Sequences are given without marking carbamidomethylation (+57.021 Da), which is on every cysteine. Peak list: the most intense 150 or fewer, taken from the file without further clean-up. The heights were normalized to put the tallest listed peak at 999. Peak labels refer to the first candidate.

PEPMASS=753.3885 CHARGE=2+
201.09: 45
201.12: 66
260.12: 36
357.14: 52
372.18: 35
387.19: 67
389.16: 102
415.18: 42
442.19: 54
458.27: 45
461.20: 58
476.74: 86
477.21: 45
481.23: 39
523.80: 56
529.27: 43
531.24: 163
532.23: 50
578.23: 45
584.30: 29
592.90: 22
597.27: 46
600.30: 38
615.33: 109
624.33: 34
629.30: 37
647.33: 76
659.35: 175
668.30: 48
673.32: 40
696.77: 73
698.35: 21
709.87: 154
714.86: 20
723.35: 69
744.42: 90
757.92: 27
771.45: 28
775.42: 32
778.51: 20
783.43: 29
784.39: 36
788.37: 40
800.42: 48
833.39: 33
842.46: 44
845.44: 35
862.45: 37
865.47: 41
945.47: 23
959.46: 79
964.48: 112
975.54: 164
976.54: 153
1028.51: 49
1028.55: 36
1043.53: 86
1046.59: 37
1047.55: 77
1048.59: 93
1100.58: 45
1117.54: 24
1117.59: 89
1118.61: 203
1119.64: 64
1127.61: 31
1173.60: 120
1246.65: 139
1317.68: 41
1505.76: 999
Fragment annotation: 1505.76 is parent, 659.35 is y12^2, 975.54 is y8, 531.24 is b6, 709.87 is y13^2, 1246.65 is y11, 615.33 is y11-NH3^2, 389.16 is b4, 1117.59 is y10, 647.33 is y5, 387.19 is internal KEE, 523.80 is y9^2, 442.19 is b5-H2O, 1100.58 is y10-NH3, 1317.68 is y12, 862.45 is y7, 1046.59 is y9, 1028.55 is y9-H2O, 372.18 is internal EEL, 845.44 is y7-NH3, 775.42 is y6, 1117.54 is b11
Match: STAEAAISKEELEK
Confidence: confident
Modifications: none
Chemical formula: C63H108N16O26
Measured neutral mass: 1504.762 Da

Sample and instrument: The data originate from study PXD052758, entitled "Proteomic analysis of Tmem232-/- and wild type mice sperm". In terms of species, the sample is from Mus musculus. The sample: material: sperm from caudal epididymis; time: 8 weeks old; multiplexed genotypes: Tmem232 knockout and wild type. Proteins were proteolysed with trypsin. Instrument for these spectra: timsTOF Pro. Fragment peaks have been charge-reduced to 1+ wherever their charge could be determined.